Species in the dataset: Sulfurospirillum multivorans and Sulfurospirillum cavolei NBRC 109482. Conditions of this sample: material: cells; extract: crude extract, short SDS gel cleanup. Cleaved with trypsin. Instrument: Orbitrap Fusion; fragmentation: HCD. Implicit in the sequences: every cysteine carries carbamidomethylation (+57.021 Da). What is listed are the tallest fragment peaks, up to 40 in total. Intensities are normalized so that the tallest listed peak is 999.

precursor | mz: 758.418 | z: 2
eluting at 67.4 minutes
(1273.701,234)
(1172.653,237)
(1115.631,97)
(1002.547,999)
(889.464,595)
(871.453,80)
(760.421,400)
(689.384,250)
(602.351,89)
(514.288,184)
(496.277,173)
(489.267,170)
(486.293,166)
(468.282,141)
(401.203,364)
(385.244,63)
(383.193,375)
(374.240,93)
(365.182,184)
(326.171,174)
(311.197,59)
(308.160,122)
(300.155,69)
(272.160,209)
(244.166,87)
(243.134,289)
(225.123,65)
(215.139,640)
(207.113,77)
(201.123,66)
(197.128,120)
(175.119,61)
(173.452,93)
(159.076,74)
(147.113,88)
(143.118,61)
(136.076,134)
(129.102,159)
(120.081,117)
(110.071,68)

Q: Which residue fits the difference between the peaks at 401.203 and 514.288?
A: Gap of 113.085 observed, consistent with residue mass 113.084 for leucine or isoleucine (L/I).

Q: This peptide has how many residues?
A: Residue count: 14.

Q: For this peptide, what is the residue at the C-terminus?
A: Lysine [K].

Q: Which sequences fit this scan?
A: EITGIIEASIDQVK
Probability: 99%

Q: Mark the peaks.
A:
129.10 → y1-H2O
147.11 → y1
159.08 → internal-TG
201.12 → internal-SI
215.14 → a2
225.12 → b2-H2O
243.13 → b2
272.16 → internal-ITG
326.17 → b3-H2O
374.24 → y3
383.19 → b4-H2O
385.24 → internal-ITGI
401.20 → b4
486.29 → a5
489.27 → y4
496.28 → b5-H2O
514.29 → b5
602.35 → y5
689.38 → y6
760.42 → y7
871.45 → y8-H2O
889.46 → y8
1002.55 → y9
1115.63 → y10
1172.65 → y11
1273.70 → y12

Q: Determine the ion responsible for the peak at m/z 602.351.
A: The ion at m/z 602.351 is y5, corresponding to the last 5 residues (IDQVK), charge 1+.

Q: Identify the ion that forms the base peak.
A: That peak, m/z 1002.547, is y9: the last 9 residues (IEASIDQVK), charge 1+.

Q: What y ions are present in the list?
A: y1, y3, y4, y5, y6, y7, y8, y9, y10, y11 and y12.